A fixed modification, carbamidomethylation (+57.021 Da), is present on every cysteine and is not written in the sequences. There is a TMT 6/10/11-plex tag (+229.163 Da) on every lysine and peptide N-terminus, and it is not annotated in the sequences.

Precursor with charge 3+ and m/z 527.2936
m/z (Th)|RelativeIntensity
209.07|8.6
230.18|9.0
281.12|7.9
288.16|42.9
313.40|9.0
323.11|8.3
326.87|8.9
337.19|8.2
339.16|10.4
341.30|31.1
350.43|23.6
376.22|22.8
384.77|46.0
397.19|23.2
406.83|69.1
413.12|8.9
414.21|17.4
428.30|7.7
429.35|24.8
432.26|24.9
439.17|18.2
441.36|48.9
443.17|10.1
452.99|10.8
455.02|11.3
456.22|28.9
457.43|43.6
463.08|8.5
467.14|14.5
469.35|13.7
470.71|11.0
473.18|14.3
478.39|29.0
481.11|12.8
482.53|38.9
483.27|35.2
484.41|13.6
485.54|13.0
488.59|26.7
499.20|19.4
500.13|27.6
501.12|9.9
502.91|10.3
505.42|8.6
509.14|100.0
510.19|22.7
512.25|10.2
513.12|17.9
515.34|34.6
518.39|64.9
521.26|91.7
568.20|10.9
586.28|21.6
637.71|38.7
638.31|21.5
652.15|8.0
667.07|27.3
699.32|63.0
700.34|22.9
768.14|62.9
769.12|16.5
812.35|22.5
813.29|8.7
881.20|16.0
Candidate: IAATILTS[+79.9663]PDLR 98%
Modified residues: phosphorylation on S8; Molecular formula: C64[13C]4H120N16[15N]O23P; Theoretical neutral mass: 1578.8585 Da; Share of listed intensity explained: 46%; Organism: Mus musculus; Observed mass: 1578.859 Da
Peak identities: [(521.26, "precursor-18(3+)"), (406.83, "b6(2+)"), (699.32, "b5"), (768.14, "y6"), (441.36, "y7(2+)"), (384.77, "y6(2+)"), (457.43, "b7(2+)"), (288.16, "y2"), (637.71, "b10-18(2+)"), (500.13, "y4"), (667.07, "y5"), (700.34, "b5 iso1"), (812.35, "b6"), (586.28, "b4"), (414.21, "b2"), (769.12, "y6 iso1"), (881.20, "y7"), (467.14, "b3-18"), (568.20, "b4-18"), (501.12, "y4 iso1"), (813.29, "b6 iso1")]

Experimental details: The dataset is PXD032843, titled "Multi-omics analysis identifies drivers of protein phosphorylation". Sample organism: Mus musculus. Urea lysis, reduction/alkylation, Lys-C/trypsin digestion, TMT16plex (heart, kidney) or TMT11plex (liver) labelling with pooled reference channel, Fe-NTA phosphopeptide enrichment; nanoLC on Orbitrap Eclipse/Lumos, SPS-MS3, FAIMS. Recorded for this sample: strain: Collaborative Cross strains (mixed in multiplex); material: liver; treatment: fasted 6 hours; extract: Fe-NTA phosphopeptide enrichment; multiplexed samples: male and female mice of 58 Collaborative Cross strains plus pooled reference. The proteins underwent trypsin digestion. The technique used to fragment the peptides was CID. Fragment m/z values are accurate only to about 0.5.